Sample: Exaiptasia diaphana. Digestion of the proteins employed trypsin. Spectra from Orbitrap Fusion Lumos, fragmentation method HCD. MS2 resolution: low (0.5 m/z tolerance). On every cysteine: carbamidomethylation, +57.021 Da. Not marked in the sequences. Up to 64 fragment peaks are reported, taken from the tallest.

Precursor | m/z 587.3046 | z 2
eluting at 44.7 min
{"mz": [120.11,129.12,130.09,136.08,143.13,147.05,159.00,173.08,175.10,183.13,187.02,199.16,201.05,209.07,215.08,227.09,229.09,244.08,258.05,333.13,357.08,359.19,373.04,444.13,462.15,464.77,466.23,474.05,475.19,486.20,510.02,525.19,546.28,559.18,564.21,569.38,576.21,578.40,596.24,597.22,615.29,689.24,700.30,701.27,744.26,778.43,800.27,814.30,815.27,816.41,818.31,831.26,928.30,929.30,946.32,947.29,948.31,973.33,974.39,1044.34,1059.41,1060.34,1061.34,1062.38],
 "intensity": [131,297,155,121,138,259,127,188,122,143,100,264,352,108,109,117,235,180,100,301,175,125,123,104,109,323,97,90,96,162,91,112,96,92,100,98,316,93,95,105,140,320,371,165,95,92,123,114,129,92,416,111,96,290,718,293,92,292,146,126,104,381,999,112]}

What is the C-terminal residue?
K, that is, lysine.

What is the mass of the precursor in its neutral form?
Multiplying (m/z − 1.00728) by 2 gives a neutral mass of 1172.595 Da.

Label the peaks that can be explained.
147.05 → y1+
700.30 → y6+
973.33 → y9+
1060.34 → y10+
201.05 → b2+
258.05 → b3+
129.12 → y1-H2O+
183.13 → b2-H2O+
173.08 → a2+
359.19 → y3+ or b4+
815.27 → b8+ or y7+
578.40 → precursor-H2O++
701.27 → y6+ M+1
974.39 → y9+ M+1

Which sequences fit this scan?
ISGTDPEDVIK (confidence 99%)